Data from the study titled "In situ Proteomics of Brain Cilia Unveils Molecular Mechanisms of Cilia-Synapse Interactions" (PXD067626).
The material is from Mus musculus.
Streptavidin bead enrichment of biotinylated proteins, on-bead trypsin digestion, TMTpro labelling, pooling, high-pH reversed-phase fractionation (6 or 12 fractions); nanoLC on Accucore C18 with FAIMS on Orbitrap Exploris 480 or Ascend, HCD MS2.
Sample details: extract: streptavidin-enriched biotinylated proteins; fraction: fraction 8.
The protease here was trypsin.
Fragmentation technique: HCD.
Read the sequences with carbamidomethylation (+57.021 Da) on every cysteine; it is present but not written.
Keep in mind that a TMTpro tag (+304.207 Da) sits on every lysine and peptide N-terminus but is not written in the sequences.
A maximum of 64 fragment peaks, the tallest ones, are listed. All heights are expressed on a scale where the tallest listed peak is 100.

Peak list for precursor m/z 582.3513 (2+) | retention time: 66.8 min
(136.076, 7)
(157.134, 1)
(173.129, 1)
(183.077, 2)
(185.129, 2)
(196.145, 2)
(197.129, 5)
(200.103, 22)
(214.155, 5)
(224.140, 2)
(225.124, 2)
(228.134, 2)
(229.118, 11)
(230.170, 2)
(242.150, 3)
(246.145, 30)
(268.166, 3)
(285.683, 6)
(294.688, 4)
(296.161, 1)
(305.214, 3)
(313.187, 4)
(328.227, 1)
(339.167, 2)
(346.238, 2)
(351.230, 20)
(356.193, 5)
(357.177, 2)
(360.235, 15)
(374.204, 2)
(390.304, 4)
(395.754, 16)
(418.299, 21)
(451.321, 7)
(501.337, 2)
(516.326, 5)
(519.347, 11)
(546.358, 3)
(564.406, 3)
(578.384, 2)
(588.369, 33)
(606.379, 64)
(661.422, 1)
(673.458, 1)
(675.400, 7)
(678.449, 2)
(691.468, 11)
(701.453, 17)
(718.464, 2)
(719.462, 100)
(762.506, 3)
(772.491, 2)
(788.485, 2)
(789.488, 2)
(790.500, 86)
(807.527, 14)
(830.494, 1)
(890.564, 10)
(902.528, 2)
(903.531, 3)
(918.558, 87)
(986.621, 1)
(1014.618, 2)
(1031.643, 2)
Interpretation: ITSLAQLN
Reliability: near certain, 99%
Lower-ranked matches: none in contention
PTMs: only the fixed ones; Precursor mass error: -0.2 ppm; Intensity explained: 78%; Bonds covered: 7 of 7; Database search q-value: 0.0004; Neutral mass: 1162.688 Da; Peptide ends: one end was not made by the enzyme; Order not fixed by the main ion series: none
Peak assignments:
(136.076, 7) = unknown
(157.134, 1) = internal LA-CO
(173.129, 1) = unknown
(183.077, 2) = unknown
(185.129, 2) = internal LA
(196.145, 2) = unknown
(197.129, 5) = unknown
(200.103, 22) = internal AQ
(214.155, 5) = internal QL-CO
(224.140, 2) = unknown
(225.124, 2) = unknown
(228.134, 2) = y2-H2O
(229.118, 11) = y2-NH3
(230.170, 2) = unknown
(242.150, 3) = internal QL
(246.145, 30) = y2
(268.166, 3) = unknown
(285.683, 6) = unknown
(294.688, 4) = unknown
(296.161, 1) = unknown
(305.214, 3) = intact tag
(313.187, 4) = internal LAQ
(328.227, 1) = unknown
(339.167, 2) = unknown
(346.238, 2) = unknown
(351.230, 20) = unknown
(356.193, 5) = y3-H2O
(357.177, 2) = y3-NH3
(360.235, 15) = unknown
(374.204, 2) = y3
(390.304, 4) = a1
(395.754, 16) = unknown
(418.299, 21) = b1
(451.321, 7) = unknown
(501.337, 2) = b2-H2O
(516.326, 5) = unknown
(519.347, 11) = b2
(546.358, 3) = unknown
(564.406, 3) = unknown
(578.384, 2) = a3
(588.369, 33) = b3-H2O
(606.379, 64) = b3
(661.422, 1) = unknown
(673.458, 1) = unknown
(675.400, 7) = unknown
(678.449, 2) = unknown
(691.468, 11) = a4
(701.453, 17) = b4-H2O
(718.464, 2) = unknown
(719.462, 100) = b4
(762.506, 3) = a5
(772.491, 2) = b5-H2O
(788.485, 2) = unknown
(789.488, 2) = unknown
(790.500, 86) = b5
(807.527, 14) = unknown
(830.494, 1) = unknown
(890.564, 10) = a6
(902.528, 2) = unknown
(903.531, 3) = unknown
(918.558, 87) = b6
(986.621, 1) = unknown
(1014.618, 2) = b7-NH3
(1031.643, 2) = b7